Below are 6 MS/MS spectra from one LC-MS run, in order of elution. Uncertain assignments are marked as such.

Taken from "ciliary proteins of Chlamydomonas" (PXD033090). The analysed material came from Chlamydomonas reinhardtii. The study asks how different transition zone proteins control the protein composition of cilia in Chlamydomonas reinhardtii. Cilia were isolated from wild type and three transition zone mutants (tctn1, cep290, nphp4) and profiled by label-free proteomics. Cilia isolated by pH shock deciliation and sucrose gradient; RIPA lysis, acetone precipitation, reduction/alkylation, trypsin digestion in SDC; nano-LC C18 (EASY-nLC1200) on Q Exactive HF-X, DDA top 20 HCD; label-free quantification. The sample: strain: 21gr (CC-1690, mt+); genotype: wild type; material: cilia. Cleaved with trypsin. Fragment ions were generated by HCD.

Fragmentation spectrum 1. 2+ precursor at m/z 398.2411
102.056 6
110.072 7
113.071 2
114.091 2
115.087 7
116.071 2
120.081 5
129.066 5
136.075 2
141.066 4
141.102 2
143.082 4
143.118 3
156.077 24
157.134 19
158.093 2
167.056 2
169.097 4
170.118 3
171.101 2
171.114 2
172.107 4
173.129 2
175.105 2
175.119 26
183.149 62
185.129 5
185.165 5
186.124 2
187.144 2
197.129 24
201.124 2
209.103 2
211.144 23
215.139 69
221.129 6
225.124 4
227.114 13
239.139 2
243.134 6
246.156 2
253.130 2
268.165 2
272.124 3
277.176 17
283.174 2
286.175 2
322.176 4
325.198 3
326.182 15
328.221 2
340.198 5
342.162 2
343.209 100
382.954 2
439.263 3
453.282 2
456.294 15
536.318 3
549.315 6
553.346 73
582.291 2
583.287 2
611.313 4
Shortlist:
* ELPLPAR (90%)
Modified residues: none
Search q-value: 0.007
Observed mass: 794.468 Da
Marked peaks:
- 343.209: y(3)
- 553.346: y(5)
- 215.139: a(2)
- 183.149: int(LP-CO)
- 175.119: y(1)
- 211.144: int(LP)
- 277.176: y(5) 2+
- 326.182: y(3)-NH3
- 456.294: y(4)
- 243.134: b(2)
- 102.056: a(1)
- 225.124: b(2)-H2O
- 169.097: int(PA)
- 322.176: b(3)-H2O
- 325.198: y(3)-H2O
- 536.318: y(5)-NH3
- 439.263: y(4)-NH3
- 246.156: y(2)
- 158.093: y(1)-NH3
- 141.102: int(PA-CO)

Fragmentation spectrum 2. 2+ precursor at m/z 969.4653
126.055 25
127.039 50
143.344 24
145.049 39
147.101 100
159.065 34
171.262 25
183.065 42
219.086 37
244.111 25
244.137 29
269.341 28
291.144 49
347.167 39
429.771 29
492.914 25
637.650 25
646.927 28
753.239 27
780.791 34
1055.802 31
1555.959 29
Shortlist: unknown
Observed mass: 1936.916 Da

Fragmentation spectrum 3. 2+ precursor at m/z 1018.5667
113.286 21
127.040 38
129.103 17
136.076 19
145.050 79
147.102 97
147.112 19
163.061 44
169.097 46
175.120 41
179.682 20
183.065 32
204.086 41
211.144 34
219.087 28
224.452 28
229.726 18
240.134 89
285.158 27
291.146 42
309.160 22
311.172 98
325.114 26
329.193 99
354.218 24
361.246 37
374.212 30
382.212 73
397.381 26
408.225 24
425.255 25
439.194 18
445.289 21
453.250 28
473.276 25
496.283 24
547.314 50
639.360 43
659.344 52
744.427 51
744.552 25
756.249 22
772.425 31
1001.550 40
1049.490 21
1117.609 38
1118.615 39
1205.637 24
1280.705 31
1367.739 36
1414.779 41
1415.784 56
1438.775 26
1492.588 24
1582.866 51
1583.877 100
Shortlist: no peptide assigned
Observed mass: 2035.119 Da

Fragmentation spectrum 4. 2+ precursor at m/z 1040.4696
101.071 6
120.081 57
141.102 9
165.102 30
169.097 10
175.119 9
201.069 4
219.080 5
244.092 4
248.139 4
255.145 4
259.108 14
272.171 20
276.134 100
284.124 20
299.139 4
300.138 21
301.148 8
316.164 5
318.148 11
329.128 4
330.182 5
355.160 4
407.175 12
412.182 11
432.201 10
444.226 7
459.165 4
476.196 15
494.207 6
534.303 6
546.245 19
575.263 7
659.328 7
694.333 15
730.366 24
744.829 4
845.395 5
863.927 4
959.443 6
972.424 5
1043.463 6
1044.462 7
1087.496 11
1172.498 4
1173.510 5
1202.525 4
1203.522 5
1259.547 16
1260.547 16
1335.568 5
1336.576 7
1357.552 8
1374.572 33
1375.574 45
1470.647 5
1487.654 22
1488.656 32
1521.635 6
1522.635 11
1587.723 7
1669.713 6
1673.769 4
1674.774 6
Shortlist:
* FQMSVINGDQNDAINC[Carbamidomethyl]PR with an M+1 precursor (90%)
Modified residues: carbamidomethylation on C16
Observed mass: 2078.925 Da (M+1 peak)
Marked peaks:
- 276.134: b(2)
- 120.081: imm(F)
- 730.366: y(6)
- 300.138: int(MSV-H2O)
- 272.171: y(2)
- 546.245: y(4)
- 1260.547: y(11) M+1
- 1259.547: y(11)
- 476.196: b(4)-H2O
- 259.108: b(2)-NH3
- 407.175: b(3)
- 1087.496: y(9)
- 318.148: int(MSV)
- 432.201: y(3)
- 175.119: y(1)
- 659.328: y(5)
- 575.263: b(5)-H2O
- 101.071: imm(Q)
- 494.207: b(4)
- 959.443: y(8)
- 219.080: int(MS)
- 1203.522: y(10) M+1
- 845.395: y(7)
- 248.139: a(2)
- 255.145: y(2)-NH3
- 201.069: int(MS-H2O)
- 244.092: int(DQ)
- 1202.525: y(10)

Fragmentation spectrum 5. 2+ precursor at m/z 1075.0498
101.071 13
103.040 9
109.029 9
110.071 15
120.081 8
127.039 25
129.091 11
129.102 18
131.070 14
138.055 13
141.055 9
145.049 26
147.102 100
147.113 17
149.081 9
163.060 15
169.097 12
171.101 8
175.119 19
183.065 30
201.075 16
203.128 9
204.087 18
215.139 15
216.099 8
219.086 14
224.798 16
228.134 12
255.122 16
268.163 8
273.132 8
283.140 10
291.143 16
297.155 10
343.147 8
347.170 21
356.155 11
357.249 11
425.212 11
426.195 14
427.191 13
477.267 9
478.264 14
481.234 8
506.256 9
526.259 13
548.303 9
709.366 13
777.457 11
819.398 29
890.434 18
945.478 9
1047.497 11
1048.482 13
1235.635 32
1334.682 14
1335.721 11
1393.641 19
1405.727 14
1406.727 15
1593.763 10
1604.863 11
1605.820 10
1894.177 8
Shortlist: not identified
Observed mass: 2148.085 Da

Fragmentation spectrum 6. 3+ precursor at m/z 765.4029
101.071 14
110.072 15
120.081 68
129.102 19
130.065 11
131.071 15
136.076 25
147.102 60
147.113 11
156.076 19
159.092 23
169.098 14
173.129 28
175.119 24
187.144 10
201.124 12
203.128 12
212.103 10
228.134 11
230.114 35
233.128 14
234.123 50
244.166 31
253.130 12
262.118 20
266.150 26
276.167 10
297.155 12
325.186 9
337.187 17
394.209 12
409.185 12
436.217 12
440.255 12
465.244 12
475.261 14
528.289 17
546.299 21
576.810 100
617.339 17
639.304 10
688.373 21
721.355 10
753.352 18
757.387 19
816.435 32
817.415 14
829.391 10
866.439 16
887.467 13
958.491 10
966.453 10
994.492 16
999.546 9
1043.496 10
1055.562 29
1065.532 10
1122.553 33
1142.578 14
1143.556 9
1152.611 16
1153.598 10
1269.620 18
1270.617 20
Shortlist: no reliable match
Observed mass: 2293.187 Da